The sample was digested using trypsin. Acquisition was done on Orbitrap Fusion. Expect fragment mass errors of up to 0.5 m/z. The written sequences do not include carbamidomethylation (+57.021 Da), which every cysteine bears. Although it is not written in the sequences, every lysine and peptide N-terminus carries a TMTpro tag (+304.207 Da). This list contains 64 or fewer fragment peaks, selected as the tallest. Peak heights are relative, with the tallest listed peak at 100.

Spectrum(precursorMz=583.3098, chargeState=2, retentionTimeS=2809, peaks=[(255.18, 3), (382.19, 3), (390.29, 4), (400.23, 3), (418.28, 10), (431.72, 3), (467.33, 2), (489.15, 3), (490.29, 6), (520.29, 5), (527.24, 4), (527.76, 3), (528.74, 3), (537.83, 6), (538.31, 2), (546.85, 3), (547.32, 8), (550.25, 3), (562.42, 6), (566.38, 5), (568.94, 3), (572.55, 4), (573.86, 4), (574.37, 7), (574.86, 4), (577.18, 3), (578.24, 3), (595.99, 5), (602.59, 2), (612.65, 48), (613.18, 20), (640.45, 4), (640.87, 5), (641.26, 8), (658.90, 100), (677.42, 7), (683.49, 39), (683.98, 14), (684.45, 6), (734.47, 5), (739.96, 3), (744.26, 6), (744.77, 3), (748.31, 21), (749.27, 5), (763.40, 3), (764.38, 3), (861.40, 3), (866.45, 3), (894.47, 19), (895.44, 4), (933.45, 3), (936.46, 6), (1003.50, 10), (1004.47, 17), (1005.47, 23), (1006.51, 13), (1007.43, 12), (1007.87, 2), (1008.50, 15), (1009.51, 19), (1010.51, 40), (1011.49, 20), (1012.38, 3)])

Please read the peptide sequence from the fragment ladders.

Precursor: m/z 583.3098; charge: 2+; neutral mass: 1164.605 Da.

The b series is read from the N-terminus and starts from a proton (1.007):
b1 418.28: +417.27 = L/I with the terminal +304.21
b2 578.24: +159.96 = C(+57.02)
b3 677.42: +99.18 = V
b4 734.47: +57.05 = G
b5 894.47: +160.00 = C(+57.02)
Delta mass, final b ion to full peptide (MH+ minus water): 253.13 = maybe P + R; order not shown

Partial sequence: LCVGC<253.13>. L is written for L/I.

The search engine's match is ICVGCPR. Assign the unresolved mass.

Gap 253.13 -> PR (253.154)
Calculated mass 1164.607 Da; observed 1164.605 Da.

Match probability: 0.95
Peak assignments: y2-NH3 255.18 | a1 390.29 | b1 418.28 | y4 489.15 | a2 550.25 | b2 578.24 | b3 677.42 | b4 734.47 | y6 748.31 | y6 isotope 749.27 | b5 894.47 | b5 isotope 895.44